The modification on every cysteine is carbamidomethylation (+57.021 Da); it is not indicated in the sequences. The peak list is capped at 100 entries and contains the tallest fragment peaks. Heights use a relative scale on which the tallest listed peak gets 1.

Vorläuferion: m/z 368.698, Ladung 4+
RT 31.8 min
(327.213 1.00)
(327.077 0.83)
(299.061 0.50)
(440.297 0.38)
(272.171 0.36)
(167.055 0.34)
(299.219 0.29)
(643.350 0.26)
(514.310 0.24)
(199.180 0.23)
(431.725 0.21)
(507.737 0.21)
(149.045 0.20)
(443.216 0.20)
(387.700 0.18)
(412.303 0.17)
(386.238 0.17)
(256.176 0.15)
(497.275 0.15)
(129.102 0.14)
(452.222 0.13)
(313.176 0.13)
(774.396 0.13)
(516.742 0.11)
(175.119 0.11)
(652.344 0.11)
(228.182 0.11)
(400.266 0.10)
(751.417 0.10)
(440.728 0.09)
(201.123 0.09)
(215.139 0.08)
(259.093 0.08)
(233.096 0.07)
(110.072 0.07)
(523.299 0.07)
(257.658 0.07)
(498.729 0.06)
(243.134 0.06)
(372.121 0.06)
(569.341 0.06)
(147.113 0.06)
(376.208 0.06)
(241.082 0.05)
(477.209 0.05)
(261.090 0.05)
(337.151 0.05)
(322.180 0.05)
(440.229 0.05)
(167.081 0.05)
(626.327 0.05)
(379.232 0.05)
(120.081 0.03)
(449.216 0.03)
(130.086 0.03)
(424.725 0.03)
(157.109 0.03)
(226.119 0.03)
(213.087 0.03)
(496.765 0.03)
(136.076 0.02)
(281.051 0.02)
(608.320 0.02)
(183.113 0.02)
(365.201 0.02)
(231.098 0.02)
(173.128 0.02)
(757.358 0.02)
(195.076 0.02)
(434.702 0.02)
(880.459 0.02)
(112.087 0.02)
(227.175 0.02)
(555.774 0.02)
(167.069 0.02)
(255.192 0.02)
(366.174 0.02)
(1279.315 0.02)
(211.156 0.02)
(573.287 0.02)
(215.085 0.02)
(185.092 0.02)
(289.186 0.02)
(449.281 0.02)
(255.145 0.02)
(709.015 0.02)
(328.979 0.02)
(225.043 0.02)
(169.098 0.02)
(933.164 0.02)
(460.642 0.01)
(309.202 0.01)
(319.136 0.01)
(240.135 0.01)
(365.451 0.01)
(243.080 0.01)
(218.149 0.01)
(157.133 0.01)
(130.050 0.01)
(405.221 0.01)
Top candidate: RVALEEMENKPR
Certainty: 99%
Formula: C61H106N20O20S | Monoisotopic mass: 1470.7613 Da | Share of listed intensity explained: 53% | Protein match: E3 ubiquitin-protein ligase UBR4 (UBR4, Q5T4S7) | Location: 4861-4872 | Species: Homo sapiens | Residues whose order the peaks leave open: R1-V2
Marked peaks:
immonium R-NH3 112.087
b2-NH3++ 120.081
y1-H2O 157.109
y1 175.119
internal LE-CO 215.139
a2 228.182
internal EE-CO 231.098
internal EM-CO 233.096
internal EE-H2O 241.082
internal EM-H2O 243.080
internal LE 243.134
y2-NH3 255.145
b2 256.176
y4++ 257.658
internal EE 259.093
internal EM 261.090
y2 272.171
a3 299.219
b3-H2O 309.202
y5-H2O++ 313.176
y5++ 322.180
b3 327.213
y6++ 387.700
y3 400.266
a4 412.303
b4 440.297
y7-H2O++ 443.216
y7++ 452.222
y8-H2O++ 507.737
y4 514.310
y8++ 516.742
b5 569.341
y9++ 573.287
y5-NH3 626.327
y5 643.350
y6-NH3 757.358
y6 774.396

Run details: The biological source of the sample is Homo sapiens. The peptides result from digestion with trypsin. The method of fragmentation was HCD.